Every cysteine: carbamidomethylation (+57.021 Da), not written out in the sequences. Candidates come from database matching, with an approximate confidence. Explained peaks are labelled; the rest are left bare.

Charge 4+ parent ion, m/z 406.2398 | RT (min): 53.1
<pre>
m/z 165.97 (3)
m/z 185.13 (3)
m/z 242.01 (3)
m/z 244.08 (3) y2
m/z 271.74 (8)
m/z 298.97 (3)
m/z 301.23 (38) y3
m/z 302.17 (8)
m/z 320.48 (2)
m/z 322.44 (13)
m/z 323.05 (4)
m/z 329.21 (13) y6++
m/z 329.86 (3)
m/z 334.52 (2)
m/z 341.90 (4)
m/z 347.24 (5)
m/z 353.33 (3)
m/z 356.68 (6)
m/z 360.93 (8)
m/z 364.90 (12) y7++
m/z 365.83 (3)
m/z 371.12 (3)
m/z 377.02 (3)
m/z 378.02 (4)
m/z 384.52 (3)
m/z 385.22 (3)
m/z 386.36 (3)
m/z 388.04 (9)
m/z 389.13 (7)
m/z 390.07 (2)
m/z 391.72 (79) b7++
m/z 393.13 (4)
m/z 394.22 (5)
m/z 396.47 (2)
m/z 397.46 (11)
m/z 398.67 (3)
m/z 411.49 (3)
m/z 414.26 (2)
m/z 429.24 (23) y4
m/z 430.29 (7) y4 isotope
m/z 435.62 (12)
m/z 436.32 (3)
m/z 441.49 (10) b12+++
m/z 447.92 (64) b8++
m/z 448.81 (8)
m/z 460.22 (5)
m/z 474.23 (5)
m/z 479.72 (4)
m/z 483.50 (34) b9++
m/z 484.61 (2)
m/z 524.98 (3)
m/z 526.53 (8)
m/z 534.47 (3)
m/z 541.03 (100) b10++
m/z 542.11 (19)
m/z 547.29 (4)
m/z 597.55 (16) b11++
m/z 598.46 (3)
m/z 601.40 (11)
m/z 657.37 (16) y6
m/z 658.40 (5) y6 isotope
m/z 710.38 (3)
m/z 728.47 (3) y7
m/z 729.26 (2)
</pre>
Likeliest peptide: HGRFVAILADLQGPK, probability 99%
Modifications: none
Calculated monoisotopic mass: 1620.9100 Da
Precursor mass error: +12.4 ppm
Bonds covered: 7 of 14
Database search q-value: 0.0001
Neutral mass: 1620.930 Da

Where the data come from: The sample: organism: Azotobacter chroococcum; strain: NCIMB 8003; material: cells. Cleavage enzyme: trypsin. For these measurements the instrument was Orbitrap Fusion and fragmentation was done by CID. Fragments were measured at unit resolution, so match them within 0.5 m/z.